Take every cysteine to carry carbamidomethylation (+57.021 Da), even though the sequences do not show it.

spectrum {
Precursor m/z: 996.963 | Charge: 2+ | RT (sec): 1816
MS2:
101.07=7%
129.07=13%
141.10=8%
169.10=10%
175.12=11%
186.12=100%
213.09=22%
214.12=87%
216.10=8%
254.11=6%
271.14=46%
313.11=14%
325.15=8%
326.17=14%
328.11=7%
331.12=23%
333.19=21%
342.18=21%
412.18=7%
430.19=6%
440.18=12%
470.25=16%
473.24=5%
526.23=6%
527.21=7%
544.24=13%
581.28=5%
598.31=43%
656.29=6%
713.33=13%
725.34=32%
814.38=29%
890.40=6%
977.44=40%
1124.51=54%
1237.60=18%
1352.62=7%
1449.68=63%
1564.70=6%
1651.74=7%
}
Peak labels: 175.12 y1 +R, 333.19 y3 +GT, 470.25 y4 +H, 598.31 y5 +Q, 713.33 y6 +D, 814.38 y7 +T, 977.44 y8 +Y, 1124.51 y9 +F, 1237.60 y10 +I, 1352.62 y11 +D, 1449.68 y12 +P, 725.34 y12^2+, 1564.70 y13 +D, 1651.74 y14 +S, 890.40 y16^2+ +GA, 214.12 b2 +NV, 271.14 b3 +G, 342.18 b4 +A, 544.24 b6 +SD, 581.28 y5-NH3, 254.11 b3-NH3, 325.15 b4-NH3, 412.18 b5-NH3, 526.23 b6-H2O, 527.21 b6-NH3, 186.12 a2, 129.07 internal-GA, 213.09 internal-DP, 216.10 internal-GAS, 326.17 internal-PDI, 328.11 internal-DPD, 331.12 internal-GASD, 473.24 internal-PDIF, 101.07 immonium Q
Potential peptides:
1) NVGASDPDIFYTDQHGTR [99%]
Molecular formula: C85H125N25O31 | Monoisotopic mass: 1991.8973 Da | Intensity explained: 93% | Bonds covered: 15 of 17 | Protein: Beta-amylase (LOC542896, A0A3B6KSH4) | Order not fixed by the main ion series: N1-V2, G16-T17

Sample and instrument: Experimental condition: material: painting ground layer (canvas). Proteins were subjected to digestion with trypsin. Fragmentation: HCD; instrument: Q Exactive HF.